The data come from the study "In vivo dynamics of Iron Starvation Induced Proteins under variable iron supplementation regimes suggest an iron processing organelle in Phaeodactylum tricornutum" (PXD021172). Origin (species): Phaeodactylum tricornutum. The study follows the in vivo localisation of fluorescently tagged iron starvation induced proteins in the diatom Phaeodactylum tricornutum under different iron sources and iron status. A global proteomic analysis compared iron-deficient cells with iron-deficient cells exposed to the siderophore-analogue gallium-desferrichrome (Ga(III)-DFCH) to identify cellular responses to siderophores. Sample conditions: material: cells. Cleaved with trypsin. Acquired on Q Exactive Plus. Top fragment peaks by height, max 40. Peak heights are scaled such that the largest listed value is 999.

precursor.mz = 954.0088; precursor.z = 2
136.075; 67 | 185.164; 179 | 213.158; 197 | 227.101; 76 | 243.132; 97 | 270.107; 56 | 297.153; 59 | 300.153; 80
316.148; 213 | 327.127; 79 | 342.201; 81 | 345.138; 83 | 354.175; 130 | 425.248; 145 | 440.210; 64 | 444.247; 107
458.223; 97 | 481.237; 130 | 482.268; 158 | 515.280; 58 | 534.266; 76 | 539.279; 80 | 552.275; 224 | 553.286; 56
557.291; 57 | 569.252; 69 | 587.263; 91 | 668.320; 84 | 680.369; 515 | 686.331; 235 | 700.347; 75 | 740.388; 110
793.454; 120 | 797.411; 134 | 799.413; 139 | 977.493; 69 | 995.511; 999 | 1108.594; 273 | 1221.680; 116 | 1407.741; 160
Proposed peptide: VLESAGEIIPTGPGAAKPEA (0.99)
Modifications: none
Formula: C84H139N21O29
Bond coverage: 12 of 19
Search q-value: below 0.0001
Protein's organism: Phaeodactylum tricornutum
Measured neutral mass: 1906.003 Da
Order taken from the database: V1-L2, S4-A5, P10-T11, P13-A15, P18-A20
Peak identities: 316.148 [y3] | 444.247 [y4] | 515.280 [y5] | 740.388 [y8] | 797.411 [y9] | 995.511 [y11] | 1108.594 [y12] | 1221.680 [y13] | 1407.741 [y15] | 213.158 [b2] | 342.201 [b3] | 557.291 [b6] | 686.331 [b7] | 799.413 [b8] | 977.493 [y11-18] | 539.279 [b6-18] | 668.320 [b7-18] | 185.164 [a2] | 227.101 [internal PE] | 243.132 [internal LE] | 297.153 [internal PGAA] | 300.153 [internal GEI] | 345.138 [internal ESAG] | 425.248 [internal PGAAK] | 481.237 [internal PTGPGA]